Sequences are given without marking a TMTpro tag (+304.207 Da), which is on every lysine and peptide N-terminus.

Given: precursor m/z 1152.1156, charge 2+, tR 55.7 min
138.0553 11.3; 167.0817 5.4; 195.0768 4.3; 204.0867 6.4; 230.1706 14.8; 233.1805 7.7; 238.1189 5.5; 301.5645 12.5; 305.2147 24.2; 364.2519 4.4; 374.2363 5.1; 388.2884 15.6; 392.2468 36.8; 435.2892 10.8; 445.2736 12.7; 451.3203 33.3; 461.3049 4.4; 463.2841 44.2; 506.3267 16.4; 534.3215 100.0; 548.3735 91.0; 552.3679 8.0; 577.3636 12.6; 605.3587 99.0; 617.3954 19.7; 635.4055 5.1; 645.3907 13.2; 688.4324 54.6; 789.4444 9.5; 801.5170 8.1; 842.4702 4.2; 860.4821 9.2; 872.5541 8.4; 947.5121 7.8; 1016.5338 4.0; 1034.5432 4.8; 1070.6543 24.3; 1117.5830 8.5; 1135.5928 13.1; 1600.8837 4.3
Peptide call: SAAAPSASSTPTAIAS[Phospho]PK (99%)
Theoretical neutral mass: 2302.2067 Da; Mass error: +4.3 ppm; Cleavages seen: 11 of 17; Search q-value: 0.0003; Taxon: Mus musculus; Precursor neutral mass: 2302.217 Da; Order not fixed by the main ion series: P5-S6, P11-S16
Peaks accounted for: y1 +K = 451.32; y2 +P = 548.37; b1 +S = 392.25; b2 +A = 463.28; b3 +A = 534.32; b4 +A = 605.36; b6 +PS = 789.44; b7 +A = 860.48; b8 +S = 947.51; b9 +S = 1034.54; b10 +T = 1135.59; y3-H3PO4 = 617.40; y4-H3PO4 = 688.43; y5-H3PO4 = 801.52; y6-H3PO4 = 872.55; y8-H3PO4 = 1070.65; y14-H3PO4 = 1600.88; b2-H2O = 445.27; b7-H2O = 842.47; b9-H2O = 1016.53; b10-H2O = 1117.58; a1 = 364.25; a2 = 435.29; a3 = 506.33; a4 = 577.36; cleaved tag = 305.21

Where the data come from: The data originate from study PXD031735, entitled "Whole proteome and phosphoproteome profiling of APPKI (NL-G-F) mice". Taxonomy: Mus musculus. Experimental condition: material: brain. The proteins were cleaved with trypsin. Fragment spectra were generated by HCD and measured on Q Exactive HF.